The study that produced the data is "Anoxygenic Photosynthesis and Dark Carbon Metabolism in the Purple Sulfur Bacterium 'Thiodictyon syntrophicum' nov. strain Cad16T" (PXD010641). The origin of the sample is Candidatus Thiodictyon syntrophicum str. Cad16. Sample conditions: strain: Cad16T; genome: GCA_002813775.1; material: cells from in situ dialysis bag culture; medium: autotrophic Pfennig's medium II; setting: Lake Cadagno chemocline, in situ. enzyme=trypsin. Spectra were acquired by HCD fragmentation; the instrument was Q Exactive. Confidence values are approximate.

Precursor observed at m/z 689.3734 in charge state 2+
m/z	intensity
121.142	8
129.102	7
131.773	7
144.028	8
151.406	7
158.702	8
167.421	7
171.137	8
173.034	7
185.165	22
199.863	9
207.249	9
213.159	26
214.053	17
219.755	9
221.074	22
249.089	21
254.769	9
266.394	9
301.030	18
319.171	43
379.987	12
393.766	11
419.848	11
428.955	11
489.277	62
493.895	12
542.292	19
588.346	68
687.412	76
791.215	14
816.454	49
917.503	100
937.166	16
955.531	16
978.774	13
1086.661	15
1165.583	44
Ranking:
1. VLTM[Oxidation]TEVVGISGR, probability 99%
Error: -0.8 ppm | Backbone bonds with an ion: 7 of 12 | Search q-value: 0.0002 | Protein: Heterodisulfide reductase subunit A (THSYN_16440, A0A2K8UA17) | Position in protein: 79-91 | Observed mass: 1376.732 Da | Stretches of unproven order: V1-L2, T3-M4, G9-I10, S11-R13
Peak annotations:
* 319.171 = y3
* 489.277 = y5
* 588.346 = y6
* 687.412 = y7
* 816.454 = y8
* 917.503 = y9
* 1165.583 = y11
* 213.159 = b2
* 185.165 = a2
* 249.089 = internal-TM[Oxidation]